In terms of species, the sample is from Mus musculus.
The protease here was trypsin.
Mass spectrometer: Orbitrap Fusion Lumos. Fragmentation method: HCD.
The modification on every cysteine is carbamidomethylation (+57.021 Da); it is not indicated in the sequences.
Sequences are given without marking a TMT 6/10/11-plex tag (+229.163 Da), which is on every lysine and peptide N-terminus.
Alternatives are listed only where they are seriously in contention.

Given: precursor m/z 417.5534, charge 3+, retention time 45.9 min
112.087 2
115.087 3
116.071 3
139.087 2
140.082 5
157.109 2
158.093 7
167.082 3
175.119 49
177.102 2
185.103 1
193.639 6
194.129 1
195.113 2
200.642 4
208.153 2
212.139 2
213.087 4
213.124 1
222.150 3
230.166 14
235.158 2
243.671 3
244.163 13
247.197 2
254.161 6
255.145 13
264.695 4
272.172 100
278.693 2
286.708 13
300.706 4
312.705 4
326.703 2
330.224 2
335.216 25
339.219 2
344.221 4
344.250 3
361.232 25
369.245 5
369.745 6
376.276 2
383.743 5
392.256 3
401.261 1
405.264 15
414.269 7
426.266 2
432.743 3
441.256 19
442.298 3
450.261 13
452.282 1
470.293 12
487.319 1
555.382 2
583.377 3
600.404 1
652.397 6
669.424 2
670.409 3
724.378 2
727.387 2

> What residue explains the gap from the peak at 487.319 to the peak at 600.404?
The gap comes to 113.085. The residue that fits is leucine or isoleucine (L/I), residue mass 113.084.

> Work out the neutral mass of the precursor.
M = (m/z − 1.00728) × 3 = 1249.638 Da.

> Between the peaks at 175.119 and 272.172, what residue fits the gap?
The step is 97.053; proline (P) has residue mass 97.053 and matches it.

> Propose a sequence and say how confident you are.
RTLS(ph)PDPR
Confidence: very strong, 99%

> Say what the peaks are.
112.087 R-NH3 immonium | 157.109 y1-H2O | 158.093 y1-NH3 | 175.119 y1 | 193.639 b1(2+) | 213.087 int PD | 235.158 b2-H2O(2+) | 244.163 b2(2+) | 254.161 y2-H2O | 255.145 y2-NH3 | 272.172 y2 | 300.706 b3(2+) | 335.216 b4-H3PO4(2+) | 383.743 b5-H3PO4(2+) | 441.256 b6-H3PO4(2+) | 470.293 b2-NH3 | 487.319 b2 | 583.377 b3-NH3 | 600.404 b3 | 669.424 b4-H3PO4

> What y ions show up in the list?
y1 and y2.

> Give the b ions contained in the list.
b1, b2 and b3.